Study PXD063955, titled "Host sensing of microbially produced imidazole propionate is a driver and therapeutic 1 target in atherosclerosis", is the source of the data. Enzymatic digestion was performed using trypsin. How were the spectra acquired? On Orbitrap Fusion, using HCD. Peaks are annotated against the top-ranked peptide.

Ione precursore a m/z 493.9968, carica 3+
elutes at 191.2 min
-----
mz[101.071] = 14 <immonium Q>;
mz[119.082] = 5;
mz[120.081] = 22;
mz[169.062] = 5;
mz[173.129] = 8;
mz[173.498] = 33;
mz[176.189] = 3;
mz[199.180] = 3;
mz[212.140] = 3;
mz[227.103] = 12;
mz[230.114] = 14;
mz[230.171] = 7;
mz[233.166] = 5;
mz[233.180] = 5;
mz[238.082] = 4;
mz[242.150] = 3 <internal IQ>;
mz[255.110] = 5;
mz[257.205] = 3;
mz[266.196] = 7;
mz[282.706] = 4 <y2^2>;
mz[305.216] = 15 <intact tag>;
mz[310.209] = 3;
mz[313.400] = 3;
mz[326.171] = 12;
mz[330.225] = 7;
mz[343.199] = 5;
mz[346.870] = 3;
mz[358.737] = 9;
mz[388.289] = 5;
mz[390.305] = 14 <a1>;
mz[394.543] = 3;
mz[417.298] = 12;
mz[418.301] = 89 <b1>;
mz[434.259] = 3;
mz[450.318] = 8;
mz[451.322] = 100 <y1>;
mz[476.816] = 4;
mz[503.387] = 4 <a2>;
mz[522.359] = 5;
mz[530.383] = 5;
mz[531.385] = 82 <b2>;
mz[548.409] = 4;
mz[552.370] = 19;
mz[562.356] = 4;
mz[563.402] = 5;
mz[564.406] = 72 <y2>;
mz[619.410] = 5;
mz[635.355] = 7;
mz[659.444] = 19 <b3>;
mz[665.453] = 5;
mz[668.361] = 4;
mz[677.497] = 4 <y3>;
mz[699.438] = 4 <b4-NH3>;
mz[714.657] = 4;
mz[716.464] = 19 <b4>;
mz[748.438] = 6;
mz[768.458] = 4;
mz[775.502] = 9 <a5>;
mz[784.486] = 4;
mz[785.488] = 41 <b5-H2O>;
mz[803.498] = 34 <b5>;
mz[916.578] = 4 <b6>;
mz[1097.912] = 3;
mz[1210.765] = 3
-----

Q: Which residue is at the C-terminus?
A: It is lysine (K).

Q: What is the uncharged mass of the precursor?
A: Taking the proton mass 1.00728 off the m/z and then multiplying by 3 gives 1478.969 Da.

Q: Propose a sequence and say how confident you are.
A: [TMTpro]-LIQGSILK[TMTpro]
Conf.: 99%
Alternatives: none

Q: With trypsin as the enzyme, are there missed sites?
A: No site was missed.

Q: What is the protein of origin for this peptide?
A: Proliferating cell nuclear antigen (Pcna, P17918), residues 6 to 13.

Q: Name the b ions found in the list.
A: b1, b2, b3, b4, b5 and b6.